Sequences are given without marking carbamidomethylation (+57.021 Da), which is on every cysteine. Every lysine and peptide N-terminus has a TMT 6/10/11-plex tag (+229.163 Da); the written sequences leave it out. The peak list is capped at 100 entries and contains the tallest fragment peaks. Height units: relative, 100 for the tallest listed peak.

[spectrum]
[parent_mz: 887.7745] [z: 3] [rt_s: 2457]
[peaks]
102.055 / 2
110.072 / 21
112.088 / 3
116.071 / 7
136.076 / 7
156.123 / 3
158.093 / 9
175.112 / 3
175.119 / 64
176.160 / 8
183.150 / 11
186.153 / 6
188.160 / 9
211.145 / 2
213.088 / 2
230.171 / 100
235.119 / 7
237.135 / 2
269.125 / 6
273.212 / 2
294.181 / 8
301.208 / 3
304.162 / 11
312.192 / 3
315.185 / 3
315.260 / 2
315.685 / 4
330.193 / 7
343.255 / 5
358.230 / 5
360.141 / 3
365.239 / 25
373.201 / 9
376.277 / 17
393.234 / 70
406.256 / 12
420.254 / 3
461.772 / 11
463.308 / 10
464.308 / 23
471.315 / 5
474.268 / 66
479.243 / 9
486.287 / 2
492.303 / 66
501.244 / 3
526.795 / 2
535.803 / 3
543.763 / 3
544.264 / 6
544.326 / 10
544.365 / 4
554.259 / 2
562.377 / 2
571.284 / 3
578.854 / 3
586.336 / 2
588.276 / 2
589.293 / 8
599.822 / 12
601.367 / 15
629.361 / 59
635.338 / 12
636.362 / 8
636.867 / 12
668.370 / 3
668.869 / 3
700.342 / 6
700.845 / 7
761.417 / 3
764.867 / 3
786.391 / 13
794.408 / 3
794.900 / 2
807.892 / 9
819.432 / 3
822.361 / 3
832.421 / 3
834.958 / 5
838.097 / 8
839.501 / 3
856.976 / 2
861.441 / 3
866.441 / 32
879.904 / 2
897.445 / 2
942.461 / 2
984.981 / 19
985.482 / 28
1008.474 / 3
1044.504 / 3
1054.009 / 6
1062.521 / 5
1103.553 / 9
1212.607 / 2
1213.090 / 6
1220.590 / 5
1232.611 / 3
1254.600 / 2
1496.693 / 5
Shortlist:
#1 YVHPLTEEAIEEM[+15.9949]ERDGLER [99%]
Modifications: oxidation on M13
Molecular formula: C111[13C]4H182N29[15N]O40S
Precursor error: +2.3 ppm
Intensity explained: 65%
Cleavages seen: 11 of 19
Protein: Ferrochelatase, mitochondrial (Fech, P22315)
Protein positions: 164-183
Annotation: 230.171 -> whole tag; 393.234 -> b1; 474.268 -> y4; 492.303 -> b2; 175.119 -> y1; 629.361 -> b3; 866.441 -> precursor-CH4SO+++; 365.239 -> a1; 464.308 -> a2; 110.072 -> imm H; 601.367 -> a3; 635.338 -> b9++; 599.822 -> b8++; 304.162 -> y2; 183.150 -> internal PL-CO; 461.772 -> b6-H2O++; 373.201 -> y6++; 158.093 -> y1-NH3; 589.293 -> y5; 294.181 -> internal PLT-H2O; 235.119 -> internal HP; 136.076 -> imm Y; 112.088 -> imm R-NH3; 571.284 -> y5-H2O; 1008.474 -> y17-NH3++; 312.192 -> internal PLT; 360.141 -> internal TEE; 420.254 -> b5++; 839.501 -> b5; 315.185 -> b3++; 237.135 -> internal VH; 211.145 -> internal PL; 102.055 -> imm E

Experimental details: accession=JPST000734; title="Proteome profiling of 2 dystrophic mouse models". The sample analysed here came from Mus musculus. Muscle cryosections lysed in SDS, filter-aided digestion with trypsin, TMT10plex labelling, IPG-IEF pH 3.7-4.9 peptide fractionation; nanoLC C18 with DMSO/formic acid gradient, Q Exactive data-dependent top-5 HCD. The sample: strain: C57BL/6 background; material: tibialis anterior muscle; health: mixed: healthy and Duchenne muscular dystrophy models; time: 16 weeks of age; multiplexed genotypes: wild type, mdx, mdx52 (3 mice each); fraction: IEF fraction 41. The peptides result from digestion with trypsin. Run on Q Exactive, fragmented with HCD.